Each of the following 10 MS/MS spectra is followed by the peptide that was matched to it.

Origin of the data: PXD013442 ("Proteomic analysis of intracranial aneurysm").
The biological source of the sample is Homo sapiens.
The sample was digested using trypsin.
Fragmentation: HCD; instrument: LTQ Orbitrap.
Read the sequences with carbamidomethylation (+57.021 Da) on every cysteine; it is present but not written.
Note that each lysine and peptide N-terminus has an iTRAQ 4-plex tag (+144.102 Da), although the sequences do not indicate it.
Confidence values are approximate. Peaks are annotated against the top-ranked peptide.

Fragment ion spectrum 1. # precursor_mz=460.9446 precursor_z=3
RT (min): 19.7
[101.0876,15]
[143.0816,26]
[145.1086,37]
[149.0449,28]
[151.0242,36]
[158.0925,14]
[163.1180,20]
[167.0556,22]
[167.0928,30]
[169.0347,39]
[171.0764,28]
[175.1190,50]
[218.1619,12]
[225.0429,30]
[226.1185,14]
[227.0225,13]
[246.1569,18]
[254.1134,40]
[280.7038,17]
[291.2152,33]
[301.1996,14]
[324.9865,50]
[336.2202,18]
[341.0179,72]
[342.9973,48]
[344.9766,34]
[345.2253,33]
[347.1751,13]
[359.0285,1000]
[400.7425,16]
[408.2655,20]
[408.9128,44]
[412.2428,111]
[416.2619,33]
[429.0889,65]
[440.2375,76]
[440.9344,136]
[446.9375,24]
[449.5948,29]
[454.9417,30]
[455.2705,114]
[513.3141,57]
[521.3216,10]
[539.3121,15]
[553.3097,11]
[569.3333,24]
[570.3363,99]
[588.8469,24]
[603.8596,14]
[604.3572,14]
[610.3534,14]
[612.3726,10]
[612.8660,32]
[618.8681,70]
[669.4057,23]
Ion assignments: intact tag at 145.1086; y1-NH3 at 158.0925; y1 at 175.1190; y3(2+) at 280.7038; y4-H2O(2+) at 336.2202; y4(2+) at 345.2253; y5-H2O(2+) at 400.7425; prec-H2O(3+) at 454.9417; prec-NH3(3+) at 455.2705; y7(2+) at 569.3333; b7(2+) at 603.8596; b7(2+) iso1 at 604.3572
Top hit: VYREELKR
Probability correct: 90%
Other contenders: n/a
Intensity explained: 13%
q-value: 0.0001
Protein: Annexin A1 (ANXA1, P04083)
Protein positions: 155-162
Order not shown by the fragments: Y2-E4, L6-K7

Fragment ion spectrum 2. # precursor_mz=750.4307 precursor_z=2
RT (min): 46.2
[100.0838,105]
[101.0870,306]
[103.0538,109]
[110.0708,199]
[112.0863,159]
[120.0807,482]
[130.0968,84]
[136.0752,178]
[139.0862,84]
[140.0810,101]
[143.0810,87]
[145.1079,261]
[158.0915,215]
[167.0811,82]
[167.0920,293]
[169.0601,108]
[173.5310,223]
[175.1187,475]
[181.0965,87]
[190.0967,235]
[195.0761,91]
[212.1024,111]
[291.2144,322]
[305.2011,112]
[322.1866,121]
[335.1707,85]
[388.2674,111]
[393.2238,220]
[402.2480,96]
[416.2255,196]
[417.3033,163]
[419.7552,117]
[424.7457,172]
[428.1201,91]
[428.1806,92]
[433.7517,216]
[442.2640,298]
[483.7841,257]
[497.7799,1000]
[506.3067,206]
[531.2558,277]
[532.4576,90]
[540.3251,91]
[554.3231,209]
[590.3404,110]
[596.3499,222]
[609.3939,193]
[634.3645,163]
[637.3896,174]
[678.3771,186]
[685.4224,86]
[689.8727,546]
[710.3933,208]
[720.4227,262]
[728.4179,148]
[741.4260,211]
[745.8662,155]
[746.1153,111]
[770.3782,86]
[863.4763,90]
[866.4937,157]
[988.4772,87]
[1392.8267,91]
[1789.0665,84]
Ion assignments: imm. R-NH3 at 112.0863; imm. F at 120.0807; imm. Y at 136.0752; intact tag at 145.1079; y1-NH3 at 158.0915; y1 at 175.1187; y2 at 322.1866; y3 at 393.2238; b1 at 417.3033; b5-H2O(2+) at 424.7457; b5(2+) at 433.7517; b6(2+) at 497.7799; y4 at 506.3067; b7(2+) at 554.3231; a3 at 609.3939; y5 at 634.3645; b3 at 637.3896; b4-H2O at 720.4227; prec-H2O(2+) at 741.4260; y7 at 863.4763; b5 at 866.4937
Top hit: KGYTQQLAFR
Probability correct: 99%
Other contenders: n/a
Intensity explained: 44%
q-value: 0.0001
Order not shown by the fragments: G2-Y3, T4-Q5

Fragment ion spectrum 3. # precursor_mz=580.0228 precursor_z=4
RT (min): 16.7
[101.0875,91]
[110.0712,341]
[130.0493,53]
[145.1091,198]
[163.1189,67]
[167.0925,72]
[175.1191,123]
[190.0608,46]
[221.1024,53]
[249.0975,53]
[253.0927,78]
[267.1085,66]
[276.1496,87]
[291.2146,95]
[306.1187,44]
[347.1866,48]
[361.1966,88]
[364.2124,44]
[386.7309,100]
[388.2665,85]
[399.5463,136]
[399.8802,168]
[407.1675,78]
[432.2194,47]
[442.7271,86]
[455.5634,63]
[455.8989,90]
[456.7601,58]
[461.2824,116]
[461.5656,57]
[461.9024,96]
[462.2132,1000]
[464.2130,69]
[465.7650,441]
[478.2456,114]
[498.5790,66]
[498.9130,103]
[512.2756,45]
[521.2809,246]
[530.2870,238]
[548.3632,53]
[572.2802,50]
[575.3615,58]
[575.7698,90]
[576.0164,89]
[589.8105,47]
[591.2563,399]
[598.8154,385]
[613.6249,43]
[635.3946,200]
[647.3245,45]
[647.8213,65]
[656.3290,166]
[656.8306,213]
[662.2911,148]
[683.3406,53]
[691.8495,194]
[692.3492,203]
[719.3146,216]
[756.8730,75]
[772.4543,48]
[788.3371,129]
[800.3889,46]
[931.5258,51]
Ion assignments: imm. H at 110.0712; intact tag at 145.1091; y1 at 175.1191; internal HE-H2O at 249.0975; internal DH at 253.0927; internal HE at 267.1085; b1 at 276.1496; b2 at 347.1866; y5(2+) at 386.7309; y9(3+) at 399.5463; y9(3+) iso1 at 399.8802; y7-H2O(2+) at 456.7601; internal STK at 461.2824; y11(3+) at 461.5656; y11(3+) iso1 at 461.9024; b3 at 462.2132; y7(2+) at 465.7650; y8-H2O(2+) at 521.2809; y8(2+) at 530.2870; y3 at 548.3632; prec-NH3(4+) at 575.7698; prec-NH3(4+) iso1 at 576.0164; y9-H2O(2+) at 589.8105; b4 at 591.2563; y9(2+) at 598.8154; y4 at 635.3946; y10-H2O(2+) at 647.3245; y10-NH3(2+) at 647.8213; y10(2+) at 656.3290; y10(2+) iso1 at 656.8306; b5 at 662.2911; y11-NH3(2+) at 683.3406; y11(2+) at 691.8495; y11(2+) iso1 at 692.3492; b6 at 719.3146; y5 at 772.4543; b7-H2O at 788.3371
Top hit: MADEAGSEADHEGTHSTKR
Probability correct: 99%
Other contenders: n/a
Intensity explained: 78%
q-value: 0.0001
Protein: Fibrinogen alpha chain (FGA, P02671)
Protein positions: 603-621
Order not shown by the fragments: S7-E8, G13-T14, T17-K18

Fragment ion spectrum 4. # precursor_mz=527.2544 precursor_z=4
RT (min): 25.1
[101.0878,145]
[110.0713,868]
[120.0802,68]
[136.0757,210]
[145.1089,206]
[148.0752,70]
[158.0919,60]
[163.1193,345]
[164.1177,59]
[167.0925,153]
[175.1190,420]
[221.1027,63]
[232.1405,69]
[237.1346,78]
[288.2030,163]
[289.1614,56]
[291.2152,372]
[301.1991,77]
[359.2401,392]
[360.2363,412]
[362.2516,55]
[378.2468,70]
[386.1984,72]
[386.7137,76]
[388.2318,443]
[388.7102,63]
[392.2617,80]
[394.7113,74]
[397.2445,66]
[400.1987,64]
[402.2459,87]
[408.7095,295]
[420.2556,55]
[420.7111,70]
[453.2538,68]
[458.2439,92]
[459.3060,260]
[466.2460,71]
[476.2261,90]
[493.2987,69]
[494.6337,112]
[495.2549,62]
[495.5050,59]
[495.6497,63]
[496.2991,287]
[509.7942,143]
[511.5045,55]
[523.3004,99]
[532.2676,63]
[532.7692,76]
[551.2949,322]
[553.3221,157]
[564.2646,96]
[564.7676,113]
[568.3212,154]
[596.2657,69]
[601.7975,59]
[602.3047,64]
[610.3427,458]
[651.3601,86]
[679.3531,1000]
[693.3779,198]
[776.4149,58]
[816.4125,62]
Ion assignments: imm. H at 110.0713; imm. Y at 136.0757; intact tag at 145.1089; y1-NH3 at 158.0919; y1 at 175.1190; b1 at 232.1405; internal HV at 237.1346; y2 at 288.2030; b2 at 289.1614; y3 at 359.2401; a3 at 360.2363; b3 at 388.2318; b6-NH3(2+) at 400.1987; b6(2+) at 408.7095; b7(2+) at 458.2439; y4 at 496.2991; a4 at 523.3004; b4 at 551.2949; y5 at 553.3221; y11-CH4SO(2+) at 564.2646; y11-CH4SO(2+) iso1 at 564.7676; y11(2+) at 596.2657; b10(2+) at 601.7975; b10(2+) iso1 at 602.3047; y6 at 610.3427; a5 at 651.3601; b5 at 679.3531; y7-CH4SO at 693.3779; b6 at 816.4125
Top hit: SGVYQHVTGEM[+15.9949]M[+15.9949]GGHAIR
Probability correct: 99%
Other contenders: n/a
Intensity explained: 66%
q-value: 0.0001
Protein: Cathepsin B (CTSB, P07858)
Protein positions: 264-281
Order not shown by the fragments: T8-E10

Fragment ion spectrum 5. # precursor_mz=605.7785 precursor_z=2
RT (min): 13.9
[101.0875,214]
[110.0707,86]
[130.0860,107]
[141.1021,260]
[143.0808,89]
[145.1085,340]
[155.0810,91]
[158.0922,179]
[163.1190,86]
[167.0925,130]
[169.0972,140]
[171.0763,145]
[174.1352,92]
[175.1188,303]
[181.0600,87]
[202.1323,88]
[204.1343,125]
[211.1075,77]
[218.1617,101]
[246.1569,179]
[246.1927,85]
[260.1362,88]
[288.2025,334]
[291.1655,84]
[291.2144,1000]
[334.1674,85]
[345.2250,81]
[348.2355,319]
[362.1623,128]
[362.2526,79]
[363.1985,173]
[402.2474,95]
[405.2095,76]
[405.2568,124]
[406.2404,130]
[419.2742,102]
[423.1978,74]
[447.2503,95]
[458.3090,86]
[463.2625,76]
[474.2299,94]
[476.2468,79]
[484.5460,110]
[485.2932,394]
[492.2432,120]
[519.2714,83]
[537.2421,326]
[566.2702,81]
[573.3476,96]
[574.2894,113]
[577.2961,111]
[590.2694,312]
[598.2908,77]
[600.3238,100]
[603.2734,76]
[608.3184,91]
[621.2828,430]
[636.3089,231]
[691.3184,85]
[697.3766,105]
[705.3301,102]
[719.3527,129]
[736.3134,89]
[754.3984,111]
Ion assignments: intact tag at 145.1085; y1-NH3 at 158.0922; a1 at 174.1352; y1 at 175.1188; b1 at 202.1323; a2 at 334.1674; b2 at 362.1623; y3 at 363.1985; a3 at 447.2503; y4-H2O at 474.2299; y4 at 492.2432; b4 at 590.2694; y5-H2O at 603.2734; y5 at 621.2828; y6 at 736.3134
Top hit: GCLDEETSR
Probability correct: 99%
Other contenders: n/a
Intensity explained: 27%
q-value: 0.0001
Protein: Plectin (PLEC, Q15149)
Protein positions: 3298-3306
Order not shown by the fragments: T7-S8

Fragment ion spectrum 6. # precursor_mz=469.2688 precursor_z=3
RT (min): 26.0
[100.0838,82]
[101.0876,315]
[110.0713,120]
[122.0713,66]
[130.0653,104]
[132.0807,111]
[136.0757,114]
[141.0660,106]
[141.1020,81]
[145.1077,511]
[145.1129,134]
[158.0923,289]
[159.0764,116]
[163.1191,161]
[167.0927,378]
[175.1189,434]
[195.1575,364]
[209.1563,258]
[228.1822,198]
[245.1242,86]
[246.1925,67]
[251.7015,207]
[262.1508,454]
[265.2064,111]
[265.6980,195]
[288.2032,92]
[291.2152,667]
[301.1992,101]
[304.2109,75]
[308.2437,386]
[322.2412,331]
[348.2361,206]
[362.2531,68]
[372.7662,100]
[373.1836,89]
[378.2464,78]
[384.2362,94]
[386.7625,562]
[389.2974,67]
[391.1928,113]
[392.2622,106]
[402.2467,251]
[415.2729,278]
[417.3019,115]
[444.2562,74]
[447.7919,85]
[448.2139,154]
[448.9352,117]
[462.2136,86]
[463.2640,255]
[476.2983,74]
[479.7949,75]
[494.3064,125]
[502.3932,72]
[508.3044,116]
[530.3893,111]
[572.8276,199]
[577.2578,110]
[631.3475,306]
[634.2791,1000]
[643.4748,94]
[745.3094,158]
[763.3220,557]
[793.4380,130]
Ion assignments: intact tag at 145.1077; y1-NH3 at 158.0923; y1 at 175.1189; b1(2+) at 209.1563; b2(2+) at 265.6980; b3(2+) at 322.2412; b4-NH3(2+) at 378.2464; b4(2+) at 386.7625; b1 at 417.3019; prec-H2O(3+) at 463.2640; a2 at 502.3932; b2 at 530.3893; y5 at 634.2791; b3 at 643.4748; y6-H2O at 745.3094; y6 at 763.3220
Top hit: KIIESDQER
Probability correct: 98%
Other contenders: n/a
Intensity explained: 39%
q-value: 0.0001
Protein: DnaJ homolog subfamily B member 7 (DNAJB7, Q7Z6W7)
Protein positions: 203-211
Order not shown by the fragments: S5-E8

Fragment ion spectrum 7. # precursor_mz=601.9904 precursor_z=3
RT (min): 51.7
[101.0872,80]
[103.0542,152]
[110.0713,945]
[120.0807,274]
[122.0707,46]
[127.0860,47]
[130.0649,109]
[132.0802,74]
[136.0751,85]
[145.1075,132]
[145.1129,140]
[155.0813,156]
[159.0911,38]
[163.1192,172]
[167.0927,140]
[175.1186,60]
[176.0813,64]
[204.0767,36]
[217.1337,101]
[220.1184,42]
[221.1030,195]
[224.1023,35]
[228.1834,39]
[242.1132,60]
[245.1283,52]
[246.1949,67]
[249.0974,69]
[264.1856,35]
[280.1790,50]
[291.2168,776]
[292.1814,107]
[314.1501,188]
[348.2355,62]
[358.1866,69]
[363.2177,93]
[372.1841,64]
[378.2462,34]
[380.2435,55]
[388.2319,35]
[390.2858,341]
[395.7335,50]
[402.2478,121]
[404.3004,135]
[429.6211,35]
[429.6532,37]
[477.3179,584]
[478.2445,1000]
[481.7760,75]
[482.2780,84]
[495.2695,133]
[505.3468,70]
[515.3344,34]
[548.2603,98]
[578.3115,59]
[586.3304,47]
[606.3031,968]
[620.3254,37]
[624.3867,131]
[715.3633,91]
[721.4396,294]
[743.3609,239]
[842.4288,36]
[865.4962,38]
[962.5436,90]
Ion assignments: imm. H at 110.0713; imm. F at 120.0807; internal PG-CO at 127.0860; internal PG at 155.0813; internal PF-CO at 217.1337; internal PGS-H2O at 224.1023; internal PGS at 242.1132; internal PF at 245.1283; a1 at 264.1856; y1 at 291.2168; b1 at 292.1814; b2 at 363.2177; b5(2+) at 372.1841; y2 at 390.2858; y6-H2O(2+) at 395.7335; y3 at 477.3179; b3 at 478.2445; y8(2+) at 481.7760; y8(2+) iso1 at 482.2780; a4 at 578.3115; b4 at 606.3031; y4 at 624.3867; a5 at 715.3633; y5 at 721.4396; b5 at 743.3609; b6 at 842.4288; y7 at 865.4962; y8 at 962.5436
Top hit: FADQHVPGSPFSVK
Probability correct: 99%
Other contenders: n/a
Intensity explained: 70%
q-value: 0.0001
Protein: Filamin-A (FLNA, P21333)
Protein positions: 2120-2133
Order not shown by the fragments: G8-S9

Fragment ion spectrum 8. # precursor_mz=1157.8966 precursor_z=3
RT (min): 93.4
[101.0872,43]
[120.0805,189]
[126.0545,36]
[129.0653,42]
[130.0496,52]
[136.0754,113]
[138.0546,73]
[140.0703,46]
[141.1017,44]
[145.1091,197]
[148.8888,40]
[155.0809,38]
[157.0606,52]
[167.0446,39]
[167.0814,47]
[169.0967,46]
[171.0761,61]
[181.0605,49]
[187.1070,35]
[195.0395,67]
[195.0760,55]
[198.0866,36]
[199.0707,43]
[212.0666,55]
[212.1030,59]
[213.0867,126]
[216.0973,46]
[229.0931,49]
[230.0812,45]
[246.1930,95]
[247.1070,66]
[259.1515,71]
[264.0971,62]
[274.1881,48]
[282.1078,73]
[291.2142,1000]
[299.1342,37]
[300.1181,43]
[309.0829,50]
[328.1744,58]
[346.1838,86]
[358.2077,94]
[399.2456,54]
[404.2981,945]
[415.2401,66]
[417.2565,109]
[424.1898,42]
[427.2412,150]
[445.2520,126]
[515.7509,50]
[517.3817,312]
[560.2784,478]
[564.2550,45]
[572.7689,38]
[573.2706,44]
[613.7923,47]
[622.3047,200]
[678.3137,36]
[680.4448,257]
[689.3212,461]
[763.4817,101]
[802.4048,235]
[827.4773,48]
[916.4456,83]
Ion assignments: imm. F at 120.0805; imm. Y at 136.0754; intact tag at 145.1091; internal SV-H2O at 169.0967; internal SV at 187.1070; internal SQ-H2O at 198.0866; internal SQ at 216.0973; internal NN at 229.0931; b1 at 259.1515; y1-NH3 at 274.1881; y1 at 291.2142; b2-H2O at 328.1744; b2 at 346.1838; y2 at 404.2981; a3 at 417.2565; internal M[+15.9949]YL at 424.1898; b3-H2O at 427.2412; b3 at 445.2520; y3 at 517.3817; b4 at 560.2784; y4 at 680.4448; b5 at 689.3212; y5-CH4SO at 763.4817; b6 at 802.4048; y5 at 827.4773; b7 at 916.4456
Top hit: NSVDELNNNVEAVSQTSSSSFQYM[+15.9949]YLLK
Probability correct: 90%
Other contenders: n/a
Intensity explained: 71%
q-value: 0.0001
Protein: Fibrinogen beta chain (FGB, P02675)
Protein positions: 125-152
Order not shown by the fragments: N8-Y23

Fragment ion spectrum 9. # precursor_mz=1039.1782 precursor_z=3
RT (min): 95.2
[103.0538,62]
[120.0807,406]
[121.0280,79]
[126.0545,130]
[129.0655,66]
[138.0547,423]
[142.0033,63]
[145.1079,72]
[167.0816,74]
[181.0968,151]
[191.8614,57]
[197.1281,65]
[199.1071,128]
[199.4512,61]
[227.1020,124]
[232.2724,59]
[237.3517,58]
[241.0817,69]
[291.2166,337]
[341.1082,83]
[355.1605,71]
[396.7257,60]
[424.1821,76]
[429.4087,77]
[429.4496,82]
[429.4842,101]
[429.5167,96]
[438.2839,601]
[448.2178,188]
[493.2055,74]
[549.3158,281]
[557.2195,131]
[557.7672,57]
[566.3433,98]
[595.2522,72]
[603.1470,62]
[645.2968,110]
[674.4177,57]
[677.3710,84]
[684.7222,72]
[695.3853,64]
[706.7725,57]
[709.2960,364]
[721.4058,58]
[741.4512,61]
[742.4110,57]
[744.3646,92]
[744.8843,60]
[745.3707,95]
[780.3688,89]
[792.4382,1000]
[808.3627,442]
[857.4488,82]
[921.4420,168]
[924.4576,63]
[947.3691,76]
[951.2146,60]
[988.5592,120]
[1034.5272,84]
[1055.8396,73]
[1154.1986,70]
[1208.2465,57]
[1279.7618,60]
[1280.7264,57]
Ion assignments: imm. F at 120.0807; intact tag at 145.1079; internal PT-H2O at 181.0968; internal PV at 197.1281; internal PT at 199.1071; internal PE at 227.1020; y1 at 291.2166; internal PEQ at 355.1605; y5(2+) at 396.7257; y2 at 438.2839; b3 at 448.2178; y3-NH3 at 549.3158; internal PTEGGD at 557.2195; y3 at 566.3433; b4 at 595.2522; b5-CH4SO at 645.2968; y4-H2O at 677.3710; y4 at 695.3853; b5 at 709.2960; b6-CH4SO at 744.3646; a6 at 780.3688; y5 at 792.4382; b6 at 808.3627; b7-CH4SO at 857.4488; b7 at 921.4420; y7 at 988.5592; b8 at 1034.5272
Top hit: SSEM[+15.9949]NVLIPTEGGDFNEFPVPEQFK
Probability correct: 99%
Other contenders: n/a
Intensity explained: 65%
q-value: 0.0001
Protein: Adenylyl cyclase-associated protein 1 (CAP1, Q01518)
Protein positions: 434-458
Order not shown by the fragments: S1-E3, P9-F18, P19-V20

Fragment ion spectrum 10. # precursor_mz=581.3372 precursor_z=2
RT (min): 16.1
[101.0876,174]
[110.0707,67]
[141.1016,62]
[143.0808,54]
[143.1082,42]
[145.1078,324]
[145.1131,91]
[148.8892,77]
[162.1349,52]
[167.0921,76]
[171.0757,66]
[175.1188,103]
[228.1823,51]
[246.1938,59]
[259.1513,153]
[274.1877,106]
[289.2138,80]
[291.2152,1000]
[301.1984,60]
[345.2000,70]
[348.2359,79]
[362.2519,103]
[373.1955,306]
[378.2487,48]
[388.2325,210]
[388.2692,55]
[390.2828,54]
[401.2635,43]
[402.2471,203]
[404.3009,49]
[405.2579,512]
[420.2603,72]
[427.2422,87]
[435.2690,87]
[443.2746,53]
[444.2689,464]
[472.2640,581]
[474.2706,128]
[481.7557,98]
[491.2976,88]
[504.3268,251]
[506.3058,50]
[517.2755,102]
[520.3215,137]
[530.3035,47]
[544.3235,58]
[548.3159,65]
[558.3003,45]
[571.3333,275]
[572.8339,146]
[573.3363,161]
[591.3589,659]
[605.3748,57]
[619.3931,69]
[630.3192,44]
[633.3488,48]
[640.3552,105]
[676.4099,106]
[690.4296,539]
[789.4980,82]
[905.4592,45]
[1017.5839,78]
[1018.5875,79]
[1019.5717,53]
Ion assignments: intact tag at 145.1078; b1 at 259.1513; y1-NH3 at 274.1877; y1 at 291.2152; a2 at 345.2000; b2 at 373.1955; y2-NH3 at 388.2325; y2 at 405.2579; a3 at 444.2689; b3 at 472.2640; y3 at 504.3268; b4 at 571.3333; prec-NH3(2+) at 572.8339; prec-NH3(2+) iso1 at 573.3363; y4 at 591.3589; b5-H2O at 640.3552; y5 at 690.4296; y6 at 789.4980
Top hit: NNVVSVNK
Probability correct: 90%
Other contenders: n/a
Intensity explained: 63%
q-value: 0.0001
Protein: Transforming growth factor-beta-induced protein ig-h3 (TGFBI, Q15582)
Protein positions: 603-610
Order not shown by the fragments: none